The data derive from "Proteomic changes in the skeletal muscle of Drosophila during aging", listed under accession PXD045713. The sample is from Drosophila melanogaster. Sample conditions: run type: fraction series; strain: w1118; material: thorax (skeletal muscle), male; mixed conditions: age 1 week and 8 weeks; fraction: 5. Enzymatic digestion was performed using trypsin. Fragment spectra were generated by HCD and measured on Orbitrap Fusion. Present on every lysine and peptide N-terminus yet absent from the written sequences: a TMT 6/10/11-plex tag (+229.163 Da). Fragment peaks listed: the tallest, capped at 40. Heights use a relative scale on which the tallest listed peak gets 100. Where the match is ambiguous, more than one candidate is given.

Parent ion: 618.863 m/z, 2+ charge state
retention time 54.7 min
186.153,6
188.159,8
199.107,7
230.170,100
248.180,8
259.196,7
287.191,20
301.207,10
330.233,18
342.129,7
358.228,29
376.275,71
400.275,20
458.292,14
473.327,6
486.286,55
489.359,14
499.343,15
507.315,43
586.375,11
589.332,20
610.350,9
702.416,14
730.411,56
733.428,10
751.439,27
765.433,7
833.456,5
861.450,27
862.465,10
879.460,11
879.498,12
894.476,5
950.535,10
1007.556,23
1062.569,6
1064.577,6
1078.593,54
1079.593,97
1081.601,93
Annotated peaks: whole tag at 230.170 | y1 at 376.275 | b5 at 730.411 | b3 at 486.286 | y2 at 507.315 | b2 at 358.228 | b6 at 861.450 | y4 at 751.439 | b1 at 287.191 | a2 at 330.233 | a5 at 702.416 | a3 at 458.292 | y5 at 879.498 | y6 at 950.535 | y4-H2O at 733.428 | y5-NH3 at 862.465 | parent-NH3^2+ at 610.350 | a1 at 259.196 | a6 at 833.456
Match: GAQMLMK, probability 95%
Modifications: only the fixed ones; Monoisotopic mass: 1235.7136 Da; Matched intensity: 55%; Bond coverage: 5 of 6; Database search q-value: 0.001; Protein match: V-type proton ATPase subunit D 1 (Vha36-1, Q9V7D2); Residues: 14-20; Species: Drosophila melanogaster; Neutral mass: 1235.711 Da; Residues whose order the peaks leave open: M4-L5